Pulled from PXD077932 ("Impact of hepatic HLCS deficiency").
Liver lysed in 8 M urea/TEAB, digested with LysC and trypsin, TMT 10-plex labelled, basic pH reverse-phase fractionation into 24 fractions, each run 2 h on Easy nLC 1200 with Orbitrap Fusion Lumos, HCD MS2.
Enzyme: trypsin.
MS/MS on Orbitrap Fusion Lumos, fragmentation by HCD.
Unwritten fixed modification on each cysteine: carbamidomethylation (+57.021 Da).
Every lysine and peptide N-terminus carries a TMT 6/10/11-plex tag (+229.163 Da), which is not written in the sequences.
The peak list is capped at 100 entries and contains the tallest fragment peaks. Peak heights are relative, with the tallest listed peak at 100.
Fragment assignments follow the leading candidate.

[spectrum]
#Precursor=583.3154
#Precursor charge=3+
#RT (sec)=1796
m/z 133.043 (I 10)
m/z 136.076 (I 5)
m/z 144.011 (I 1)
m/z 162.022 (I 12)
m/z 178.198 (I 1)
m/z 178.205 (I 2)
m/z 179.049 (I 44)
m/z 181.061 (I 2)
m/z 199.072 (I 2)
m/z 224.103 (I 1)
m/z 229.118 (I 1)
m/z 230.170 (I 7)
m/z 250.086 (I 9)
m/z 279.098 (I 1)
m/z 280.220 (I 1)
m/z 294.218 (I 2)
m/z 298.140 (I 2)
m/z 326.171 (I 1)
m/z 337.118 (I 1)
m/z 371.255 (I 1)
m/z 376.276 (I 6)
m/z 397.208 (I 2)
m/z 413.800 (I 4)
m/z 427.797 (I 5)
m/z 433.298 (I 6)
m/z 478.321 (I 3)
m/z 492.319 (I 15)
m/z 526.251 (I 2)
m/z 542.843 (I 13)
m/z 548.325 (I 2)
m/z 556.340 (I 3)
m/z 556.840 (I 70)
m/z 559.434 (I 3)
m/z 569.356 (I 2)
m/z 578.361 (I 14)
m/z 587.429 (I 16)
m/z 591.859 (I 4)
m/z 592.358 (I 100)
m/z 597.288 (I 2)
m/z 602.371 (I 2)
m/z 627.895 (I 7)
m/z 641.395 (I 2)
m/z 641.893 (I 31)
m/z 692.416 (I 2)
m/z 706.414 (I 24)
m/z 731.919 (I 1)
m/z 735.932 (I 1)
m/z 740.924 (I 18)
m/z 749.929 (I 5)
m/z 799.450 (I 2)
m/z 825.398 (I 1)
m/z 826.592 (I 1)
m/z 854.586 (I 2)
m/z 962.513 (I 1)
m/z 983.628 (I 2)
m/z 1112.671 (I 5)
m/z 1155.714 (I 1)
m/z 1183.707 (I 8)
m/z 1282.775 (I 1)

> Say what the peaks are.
{"b7++": 592.358, "b6++": 556.840, "y1": 179.049, "b8++": 641.893, "b9++": 706.414, "b10-H2O++": 740.924, "b1": 587.429, "b5++": 492.319, "immonium C(cam)": 133.043, "y2": 250.086, "b7": 1183.707, "intact tag": 230.170, "b10++": 749.929, "b4++": 427.797, "b6": 1112.671, "a1": 559.434, "b5": 983.628, "int(PGLEEA)": 597.288, "b1++": 294.218, "int(PGLEE)": 526.251, "b6-NH3++": 548.325, "b4": 854.586, "int(PGLE)": 397.208, "b3++": 371.255, "a7": 1155.714, "b8": 1282.775, "int(VE)": 229.118, "y3": 337.118, "a4": 826.592}

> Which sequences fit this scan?
KPGLEEAVESAC 99%

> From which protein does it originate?
Isoleucine--tRNA ligase, mitochondrial (Iars2, Q8BIJ6), residues 872 to 883.

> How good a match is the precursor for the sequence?
The error is +0.9 ppm relative to the theoretical m/z of 583.3149.

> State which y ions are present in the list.
y1, y2 and y3.

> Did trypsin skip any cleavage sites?
None were missed.